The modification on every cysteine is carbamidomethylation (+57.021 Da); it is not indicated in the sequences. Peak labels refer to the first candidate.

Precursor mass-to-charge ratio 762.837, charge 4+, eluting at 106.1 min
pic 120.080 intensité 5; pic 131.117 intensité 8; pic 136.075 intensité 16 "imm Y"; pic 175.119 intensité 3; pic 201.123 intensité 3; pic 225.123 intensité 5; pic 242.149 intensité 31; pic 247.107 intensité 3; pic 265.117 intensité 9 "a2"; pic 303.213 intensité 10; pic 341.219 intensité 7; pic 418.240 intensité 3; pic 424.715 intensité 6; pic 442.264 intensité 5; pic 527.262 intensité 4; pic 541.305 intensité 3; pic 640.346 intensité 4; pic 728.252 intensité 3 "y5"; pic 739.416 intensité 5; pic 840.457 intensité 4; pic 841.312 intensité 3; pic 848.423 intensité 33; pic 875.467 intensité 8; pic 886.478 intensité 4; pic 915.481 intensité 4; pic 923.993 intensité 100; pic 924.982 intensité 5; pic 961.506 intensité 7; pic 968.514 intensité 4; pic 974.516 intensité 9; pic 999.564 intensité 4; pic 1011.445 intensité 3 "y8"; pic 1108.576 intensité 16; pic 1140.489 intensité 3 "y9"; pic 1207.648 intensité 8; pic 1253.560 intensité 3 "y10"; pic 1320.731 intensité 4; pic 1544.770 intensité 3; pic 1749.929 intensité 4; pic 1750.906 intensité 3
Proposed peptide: EYYSEADASHCIQQILEAVLHCHQM(ox)
Reliability: 50%
Close rivals: none close
Observed mass: 3047.319 Da

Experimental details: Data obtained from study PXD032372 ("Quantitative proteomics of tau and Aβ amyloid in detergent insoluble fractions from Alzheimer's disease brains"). The sample was prepared from Homo sapiens. Recorded for this sample: material: frontal cortex; clinical group: Alzheimer's disease. Digestion was done with trypsin. The measurements used Orbitrap Eclipse as the mass spectrometer and HCD for fragmentation.